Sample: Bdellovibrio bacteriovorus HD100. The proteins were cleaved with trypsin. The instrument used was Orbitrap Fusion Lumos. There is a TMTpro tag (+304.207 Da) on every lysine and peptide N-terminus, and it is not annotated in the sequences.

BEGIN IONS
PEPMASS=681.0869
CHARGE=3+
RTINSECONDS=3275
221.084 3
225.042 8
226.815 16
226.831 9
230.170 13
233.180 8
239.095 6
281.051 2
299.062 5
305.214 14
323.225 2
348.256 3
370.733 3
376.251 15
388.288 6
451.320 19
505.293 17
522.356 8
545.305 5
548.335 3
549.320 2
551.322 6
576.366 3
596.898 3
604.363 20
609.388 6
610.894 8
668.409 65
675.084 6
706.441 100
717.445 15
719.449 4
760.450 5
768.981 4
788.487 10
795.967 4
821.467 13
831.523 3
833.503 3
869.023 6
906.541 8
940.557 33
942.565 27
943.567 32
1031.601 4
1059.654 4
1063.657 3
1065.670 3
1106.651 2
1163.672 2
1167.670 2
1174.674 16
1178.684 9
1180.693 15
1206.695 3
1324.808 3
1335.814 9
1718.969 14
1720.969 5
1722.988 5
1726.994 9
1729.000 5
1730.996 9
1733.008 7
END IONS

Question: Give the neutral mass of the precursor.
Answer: Neutral mass: 2040.239 Da; formula: (m/z − 1.00728) × 3.

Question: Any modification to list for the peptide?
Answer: The answer is no.

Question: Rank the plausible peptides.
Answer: AEVLAKDPSAK - very strong

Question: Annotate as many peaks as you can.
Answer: y1 (451.320), y2 (522.356), y3 (609.388), y4 (706.441), y5 (821.467), y7 (1324.808), y8(2+) (719.449), y9(2+) (768.981), y10(2+) (833.503), b1 (376.251), b2 (505.293), b3 (604.363), b4 (717.445), b5 (788.487), b6(2+) (610.894), b7 (1335.814), b7(2+) (668.409), b9(2+) (760.450), b10(2+) (795.967), a1 (348.256), a3 (576.366), prec-H2O(3+) (675.084), internal KD (548.335), whole tag (305.214)

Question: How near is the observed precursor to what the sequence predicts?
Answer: Expected m/z 681.0873; deviation -0.6 ppm.

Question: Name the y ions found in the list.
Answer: y1, y2, y3, y4, y5, y7, y8, y9 and y10.

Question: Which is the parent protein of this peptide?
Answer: Glutathione hydrolase proenzyme (ggt, Q6MHR2), residues 193 to 203.

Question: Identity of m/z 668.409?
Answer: The ion observed at m/z 668.409 is b7(2+). It represents the first 7 residues (AEVLAKD), charge 2+.